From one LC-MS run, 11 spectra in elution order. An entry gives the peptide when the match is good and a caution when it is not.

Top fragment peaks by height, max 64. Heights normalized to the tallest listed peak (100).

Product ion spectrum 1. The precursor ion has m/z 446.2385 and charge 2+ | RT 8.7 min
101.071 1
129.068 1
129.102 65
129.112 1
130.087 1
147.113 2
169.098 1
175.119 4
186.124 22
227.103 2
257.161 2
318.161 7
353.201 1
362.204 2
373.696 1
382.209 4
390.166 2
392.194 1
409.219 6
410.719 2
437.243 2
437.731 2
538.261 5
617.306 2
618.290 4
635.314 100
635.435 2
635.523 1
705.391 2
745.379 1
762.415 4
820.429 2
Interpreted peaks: 175.119 y1 +R; 635.314 y5; 318.161 y5++; 257.161 b3 +KAG; 617.306 y5-H2O; 618.290 y5-NH3; 745.379 y7-H2O; 437.243 precursor-H2O++; 437.731 precursor-NH3++; 390.166 internal ELM(+15.99); 129.112 R immonium
Putative peptide: KAGELM(+15.99)AR (confidence 20%); else KGAELM(+15.99)AR (confidence 10%); else other (confidence 70%)

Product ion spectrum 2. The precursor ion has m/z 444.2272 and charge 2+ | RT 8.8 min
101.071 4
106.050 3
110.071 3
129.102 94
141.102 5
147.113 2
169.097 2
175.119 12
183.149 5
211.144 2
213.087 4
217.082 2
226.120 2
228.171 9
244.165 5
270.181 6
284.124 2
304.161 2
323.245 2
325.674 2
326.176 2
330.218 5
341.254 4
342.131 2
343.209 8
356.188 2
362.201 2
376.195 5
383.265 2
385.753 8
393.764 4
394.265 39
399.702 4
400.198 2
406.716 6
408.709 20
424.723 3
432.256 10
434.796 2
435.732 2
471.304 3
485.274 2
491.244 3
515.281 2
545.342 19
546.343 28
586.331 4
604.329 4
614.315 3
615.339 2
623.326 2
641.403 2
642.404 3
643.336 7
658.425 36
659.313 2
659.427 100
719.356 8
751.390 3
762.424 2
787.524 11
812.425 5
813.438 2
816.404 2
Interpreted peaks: 106.050 y1 +S; 491.244 y4 +KQE; 604.329 y5 +I; 719.356 y6 +D; 816.404 y7 +P; 408.709 y7++; 169.097 b2 +AP; 284.124 b3 +D; 217.082 y2-H2O; 399.702 y7-H2O++; 400.198 y7-NH3++; 141.102 a2; 101.071 Q immonium
Putative peptide: APDIKQES (confidence 90%)
Monoisotopic mass: 886.4396 Da | Precursor mass error: +0.3 ppm | Share of listed intensity explained: 11% | Species: Akkermansia muciniphila
Probable co-eluting peptide: VKLLKER/2 at m/z 443.30, with 175.119 y1; 228.171 b2; 304.161 y2; 341.254 b3; 432.256 y3; 545.342 y4; 658.425 y5

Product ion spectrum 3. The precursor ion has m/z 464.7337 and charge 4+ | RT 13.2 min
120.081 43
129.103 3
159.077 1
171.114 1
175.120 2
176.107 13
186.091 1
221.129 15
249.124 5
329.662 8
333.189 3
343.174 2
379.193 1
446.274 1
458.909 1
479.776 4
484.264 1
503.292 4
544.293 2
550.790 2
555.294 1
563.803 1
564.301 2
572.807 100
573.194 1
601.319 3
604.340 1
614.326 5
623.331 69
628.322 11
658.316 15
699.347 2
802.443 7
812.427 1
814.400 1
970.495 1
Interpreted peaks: 175.120 y1 +R; 484.264 y4 +AHT; 555.294 y5 +A; 699.347 y7 +GS; 812.427 y8 +L; 129.103 a2
Putative peptide: GVCQHHDLGPLGSAAHTR (confidence 90%)
Monoisotopic mass: 1854.8907 Da | Precursor mass error: +8.0 ppm | Share of listed intensity explained: 3% | Species: Akkermansia muciniphila

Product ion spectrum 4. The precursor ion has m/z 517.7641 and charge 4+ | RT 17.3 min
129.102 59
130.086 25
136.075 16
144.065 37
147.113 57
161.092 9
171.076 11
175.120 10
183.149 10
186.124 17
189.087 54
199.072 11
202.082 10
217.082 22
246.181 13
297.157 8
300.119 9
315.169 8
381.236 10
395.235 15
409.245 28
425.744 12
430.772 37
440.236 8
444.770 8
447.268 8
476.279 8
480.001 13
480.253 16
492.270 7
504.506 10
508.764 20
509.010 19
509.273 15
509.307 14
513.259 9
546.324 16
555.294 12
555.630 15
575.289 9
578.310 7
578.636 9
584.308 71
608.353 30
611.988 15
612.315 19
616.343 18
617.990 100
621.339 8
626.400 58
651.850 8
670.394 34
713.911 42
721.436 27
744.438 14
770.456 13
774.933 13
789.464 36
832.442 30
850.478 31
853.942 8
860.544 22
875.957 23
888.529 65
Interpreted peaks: 147.113 y1 +K; 744.438 y6; 774.933 y12++; 832.442 y13++ +D; 555.294 y13+++; 875.957 y14++ +S; 584.308 y14+++; 617.990 y15+++ +T; 217.082 b2 +DT; 129.102 y1-H2O; 130.086 y1-NH3; 199.072 b2-H2O; 300.119 b3-H2O; 189.087 a2; 513.259 precursor-H2O++++; 136.075 Y immonium; 555.630 y13+++ isotope
Putative peptide: DTTSDYDREKLQERLAK (confidence 90%)
Monoisotopic mass: 2067.0233 Da | Precursor mass error: +1.9 ppm | Share of listed intensity explained: 39% | Species: Akkermansia muciniphila
Probable co-eluting peptide: RKLLDYVK/2 at m/z 517.82, with 246.181 y2; 409.245 y3; 626.400 b5; 789.464 b6; 888.529 b7

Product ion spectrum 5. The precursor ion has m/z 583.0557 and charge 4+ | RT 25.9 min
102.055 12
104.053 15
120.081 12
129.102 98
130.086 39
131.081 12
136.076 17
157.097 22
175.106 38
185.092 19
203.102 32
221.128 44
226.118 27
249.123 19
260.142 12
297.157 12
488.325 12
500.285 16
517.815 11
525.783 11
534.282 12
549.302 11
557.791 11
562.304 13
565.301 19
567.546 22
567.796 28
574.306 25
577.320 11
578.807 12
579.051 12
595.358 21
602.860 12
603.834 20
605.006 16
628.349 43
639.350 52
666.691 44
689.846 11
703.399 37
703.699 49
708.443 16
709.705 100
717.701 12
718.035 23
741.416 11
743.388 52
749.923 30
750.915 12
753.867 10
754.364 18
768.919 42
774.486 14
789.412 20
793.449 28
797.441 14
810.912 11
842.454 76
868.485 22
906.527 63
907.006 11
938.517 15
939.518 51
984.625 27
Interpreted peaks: 603.834 y10++; 639.350 y11++ +A; 703.399 y12++ +K; 768.919 y13++ +M; 842.454 y14++ +F; 628.349 y16+++ +AK; 666.691 y17+++ +D; 709.705 y18+++ +E; 743.388 y19+++ +T; 557.791 y19++++; 203.102 b2 +TT; 185.092 b2-H2O; 175.106 a2; 102.055 E immonium; 104.053 M immonium; 120.081 F immonium; 136.076 Y immonium
Putative peptide: TTEDAKFMKAQTRYLEAVAR (confidence 90%)
Monoisotopic mass: 2328.1896 Da | Precursor mass error: +1.7 ppm | Share of listed intensity explained: 38% | Species: Akkermansia muciniphila

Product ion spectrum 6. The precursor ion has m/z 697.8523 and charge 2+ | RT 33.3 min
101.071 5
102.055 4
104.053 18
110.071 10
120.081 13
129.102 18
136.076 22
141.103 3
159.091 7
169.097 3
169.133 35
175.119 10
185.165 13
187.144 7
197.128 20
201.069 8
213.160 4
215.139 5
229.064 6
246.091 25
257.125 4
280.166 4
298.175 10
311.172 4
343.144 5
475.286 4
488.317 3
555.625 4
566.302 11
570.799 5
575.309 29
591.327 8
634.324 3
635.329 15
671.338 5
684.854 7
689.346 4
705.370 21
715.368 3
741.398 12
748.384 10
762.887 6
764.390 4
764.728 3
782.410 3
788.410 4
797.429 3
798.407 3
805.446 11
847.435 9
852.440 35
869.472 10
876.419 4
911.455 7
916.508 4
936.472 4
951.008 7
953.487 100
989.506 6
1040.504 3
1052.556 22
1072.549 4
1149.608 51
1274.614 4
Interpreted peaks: 175.119 y1 +R; 488.317 y4 +TVL; 591.327 y5 +C; 705.370 y6 +N; 852.440 y7 +F; 953.487 y8 +T; 1052.556 y9 +V; 1149.608 y10 +P; 575.309 y10++; 246.091 b2 +MN; 343.144 b3 +P; 566.302 y10-H2O++; 229.064 b2-NH3; 169.133 internal PV-CO; 185.165 internal VL-CO; 197.128 internal PV; 213.160 internal VL; 280.166 internal PVT-H2O; 298.175 internal PVT; 311.172 internal NPV; 104.053 M immonium; 120.081 F immonium
Putative peptide: MNPVTFNCTVLR (confidence 99%)
Monoisotopic mass: 1393.6846 Da | Precursor mass error: +3.9 ppm | Share of listed intensity explained: 63% | Species: Akkermansia muciniphila

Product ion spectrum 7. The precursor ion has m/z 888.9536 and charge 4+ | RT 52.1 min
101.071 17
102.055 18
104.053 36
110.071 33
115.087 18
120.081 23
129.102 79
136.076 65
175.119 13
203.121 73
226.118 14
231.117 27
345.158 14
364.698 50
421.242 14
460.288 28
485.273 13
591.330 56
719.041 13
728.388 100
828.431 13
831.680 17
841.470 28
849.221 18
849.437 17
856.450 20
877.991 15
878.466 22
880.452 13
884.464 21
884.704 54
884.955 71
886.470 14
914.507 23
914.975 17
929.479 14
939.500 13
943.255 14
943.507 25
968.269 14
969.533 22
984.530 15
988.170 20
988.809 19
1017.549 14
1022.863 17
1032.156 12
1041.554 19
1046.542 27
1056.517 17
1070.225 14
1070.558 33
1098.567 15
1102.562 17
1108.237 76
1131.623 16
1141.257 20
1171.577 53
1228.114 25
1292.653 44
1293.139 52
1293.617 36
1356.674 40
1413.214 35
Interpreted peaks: 175.119 y1 +R; 460.288 y4 +ALT; 591.330 y5 +M; 728.388 y6 +H; 364.698 y6++; 841.470 y7 +I; 421.242 y7++; 969.533 y8 +Q; 485.273 y8++; 1098.567 y9 +E; 719.041 y18+++; 984.530 y25+++; 1022.863 y26+++ +D; 1046.542 y27+++ +A; 1070.225 y28+++ +A; 1108.237 y29+++ +N; 1141.257 y30+++ +V; 231.117 b2 +MV; 345.158 b3 +N; 828.431 b8; 1041.554 b10 +GR; 1171.577 b21++; 1228.114 b22++ +L; 1292.653 b23++ +E; 1356.674 b24++ +Q; 1413.214 b25++ +I; 988.170 b26+++ +H; 203.121 a2; 884.464 precursor-H2O++++; 884.704 precursor-NH3++++; 101.071 Q immonium; 102.055 E immonium; 104.053 M immonium; 110.071 H immonium; 884.955 precursor-NH3++++ isotope; 1070.558 y28+++ isotope
Putative peptide: MVNAADLIGREVESLRQESNELEQIHMALTR (confidence 99%)
Monoisotopic mass: 3551.7824 Da | Precursor mass error: +0.8 ppm | Share of listed intensity explained: 65% | Species: Akkermansia muciniphila

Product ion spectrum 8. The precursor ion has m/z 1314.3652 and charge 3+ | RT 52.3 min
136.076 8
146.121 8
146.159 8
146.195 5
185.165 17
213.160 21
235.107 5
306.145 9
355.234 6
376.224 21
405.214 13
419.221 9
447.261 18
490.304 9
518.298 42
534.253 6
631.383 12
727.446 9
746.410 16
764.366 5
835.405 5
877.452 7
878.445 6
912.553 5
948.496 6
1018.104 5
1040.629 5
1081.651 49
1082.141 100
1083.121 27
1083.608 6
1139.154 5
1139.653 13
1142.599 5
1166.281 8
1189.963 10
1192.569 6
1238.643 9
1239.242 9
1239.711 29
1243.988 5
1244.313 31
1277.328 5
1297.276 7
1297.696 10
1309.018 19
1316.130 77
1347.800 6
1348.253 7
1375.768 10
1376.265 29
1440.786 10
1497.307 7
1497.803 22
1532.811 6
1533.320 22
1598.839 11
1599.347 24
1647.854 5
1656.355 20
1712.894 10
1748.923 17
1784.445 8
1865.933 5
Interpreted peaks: 727.446 y6; 1040.629 y9 +NAK; 1081.651 y19++; 1139.154 y20++ +D; 1375.768 y25++; 1497.307 y27++ +NE; 1532.811 y28++ +A; 213.160 b2 +IV; 376.224 b3 +Y; 447.261 b4 +A; 518.298 b5 +A; 631.383 b6 +I; 746.410 b7 +D; 877.452 b8 +M; 948.496 b9 +A; 1656.355 b31++; 1598.839 b30-H2O++; 1647.854 b31-NH3++; 185.165 a2; 490.304 a5; 306.145 internal YAA; 405.214 internal VYAA; 136.076 Y immonium; 1139.653 y20++ isotope; 1376.265 y25++ isotope; 1497.803 y27++ isotope; 1599.347 b30-H2O++ isotope
Putative peptide: IVYAAIDMANEGTDSIDPLEVITRAIENAKPRVEVK (confidence 90%)
Monoisotopic mass: 3940.0616 Da | Precursor mass error: +3.1 ppm | Share of listed intensity explained: 44% | Species: Akkermansia muciniphila

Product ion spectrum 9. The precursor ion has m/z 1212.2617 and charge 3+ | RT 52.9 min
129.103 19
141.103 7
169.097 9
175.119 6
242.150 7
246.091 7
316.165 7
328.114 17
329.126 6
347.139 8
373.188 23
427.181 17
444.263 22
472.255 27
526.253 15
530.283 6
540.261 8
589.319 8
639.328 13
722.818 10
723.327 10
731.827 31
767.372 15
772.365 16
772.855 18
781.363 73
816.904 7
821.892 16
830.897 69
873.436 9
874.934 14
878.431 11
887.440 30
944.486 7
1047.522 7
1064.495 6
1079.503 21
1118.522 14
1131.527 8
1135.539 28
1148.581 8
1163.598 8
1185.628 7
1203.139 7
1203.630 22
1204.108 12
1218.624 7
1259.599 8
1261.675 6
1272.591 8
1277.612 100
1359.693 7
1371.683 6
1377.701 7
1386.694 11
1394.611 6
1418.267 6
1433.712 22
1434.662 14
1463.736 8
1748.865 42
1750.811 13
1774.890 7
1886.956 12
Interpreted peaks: 589.319 y5; 1079.503 y9; 540.261 y9++; 1277.612 y11 +PT; 1433.712 y13 +GV; 1748.865 y16 +PAF; 874.934 y16++; 242.150 b2 +QL; 1064.495 b9; 1135.539 b10 +A; 731.827 b13++ +PDD; 781.363 b14++ +V; 830.897 b15++ +V; 887.440 b16++ +I; 1886.956 b17 +I; 129.103 y1-H2O; 1259.599 y11-H2O; 427.181 b4-NH3; 1118.522 b10-NH3; 722.818 b13-H2O++; 772.365 b14-H2O++; 772.855 b14-NH3++; 821.892 b15-H2O++; 878.431 b16-H2O++; 141.103 internal AP-CO; 169.097 internal AP; 316.165 internal PAF; 328.114 internal PDD; 373.188 internal PAFG; 472.255 internal PAFGV; 526.253 internal PDDVV; 723.327 b13-H2O++ isotope
Putative peptide: QLDSSYDRVAPDDVVIIPAFGVPTPFMDALEEK (confidence 90%)
Monoisotopic mass: 3633.7913 Da | Precursor mass error: -7.7 ppm | Share of listed intensity explained: 71% | Species: Akkermansia muciniphila

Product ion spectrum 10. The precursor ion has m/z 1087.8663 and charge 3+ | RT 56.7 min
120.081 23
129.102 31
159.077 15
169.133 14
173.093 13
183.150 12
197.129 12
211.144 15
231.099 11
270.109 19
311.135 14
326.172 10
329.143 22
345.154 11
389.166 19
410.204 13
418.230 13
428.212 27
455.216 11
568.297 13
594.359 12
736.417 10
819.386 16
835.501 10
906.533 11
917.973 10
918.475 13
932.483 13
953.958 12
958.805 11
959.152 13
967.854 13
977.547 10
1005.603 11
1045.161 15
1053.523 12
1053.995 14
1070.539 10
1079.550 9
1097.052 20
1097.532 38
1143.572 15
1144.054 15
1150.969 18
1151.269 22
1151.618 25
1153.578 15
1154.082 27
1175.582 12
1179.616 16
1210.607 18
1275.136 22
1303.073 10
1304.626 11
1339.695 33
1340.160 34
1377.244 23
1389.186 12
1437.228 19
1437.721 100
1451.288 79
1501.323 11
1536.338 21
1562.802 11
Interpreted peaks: 819.386 y8; 410.204 y8++; 932.483 y9 +I; 1175.582 y12 +GAD; 1304.626 y13 +E; 1053.523 y21++; 1097.052 y22++ +S; 1153.578 y23++ +I; 1437.228 y28++; 159.077 b2 +GT; 389.166 b4 +ET; 270.109 b3-H2O; 1154.082 y23++ isotope
Putative peptide: GTETPVEELISTVAAAMKEEGADITATENAGR (confidence 90%)
Monoisotopic mass: 3260.5718 Da | Precursor mass error: +1.6 ppm | Share of listed intensity explained: 18% | Species: Akkermansia muciniphila

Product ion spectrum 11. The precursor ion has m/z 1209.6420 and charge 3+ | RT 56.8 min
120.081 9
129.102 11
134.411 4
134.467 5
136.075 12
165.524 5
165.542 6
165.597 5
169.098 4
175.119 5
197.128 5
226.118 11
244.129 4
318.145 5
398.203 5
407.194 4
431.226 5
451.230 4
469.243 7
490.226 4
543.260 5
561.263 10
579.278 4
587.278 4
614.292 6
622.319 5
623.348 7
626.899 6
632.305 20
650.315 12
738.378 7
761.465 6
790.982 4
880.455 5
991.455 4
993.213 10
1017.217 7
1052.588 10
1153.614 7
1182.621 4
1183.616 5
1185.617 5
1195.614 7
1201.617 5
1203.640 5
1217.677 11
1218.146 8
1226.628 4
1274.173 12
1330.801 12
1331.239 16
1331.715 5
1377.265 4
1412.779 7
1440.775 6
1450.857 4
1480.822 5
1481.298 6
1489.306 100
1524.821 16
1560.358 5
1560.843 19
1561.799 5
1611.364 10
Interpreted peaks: 175.119 y1 +R; 623.348 y5; 738.378 y6 +D; 1052.588 y19++; 1153.614 y21++ +SD; 1440.775 y26++; 1489.306 y27++ +P; 1524.821 y28++ +A; 1560.358 y29++ +A; 244.129 b3 +GSV; 407.194 b4 +Y; 579.278 b6 +TA; 650.315 b7 +A; 226.118 b3-H2O; 490.226 b5-H2O; 561.263 b6-H2O; 632.305 b7-H2O; 622.319 a7; 1203.640 precursor-H2O+++; 169.098 internal AP; 318.145 internal PGY; 431.226 internal PGYL; 120.081 F immonium; 136.075 Y immonium
Putative peptide: GSVYTAAPGYLIQSDVLAVLGNILTTRDDTFTVR (confidence 90%)
Monoisotopic mass: 3625.8992 Da | Precursor mass error: +1.4 ppm | Share of listed intensity explained: 51%

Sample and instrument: The sample was prepared from Akkermansia muciniphila ATCC BAA-835. The study examines how the gut bacterium Akkermansia muciniphila MucT adapts at the proteome level to dietary proanthocyanidins, with attention to iron acquisition and xenosiderophore uptake. Cultures were grown in basal medium with cranberry PACs, grape skin PACs, urolithin A or a vehicle control, in triplicate, and harvested after 12 and 21 hours. Sample conditions: strain: MucT (ATCC BAA-835); material: cells; medium: basal medium; treatment: vehicle control; time: 21 h. Protein digestion was performed with trypsin. The measurements used Orbitrap Exploris 480 as the mass spectrometer and HCD for fragmentation.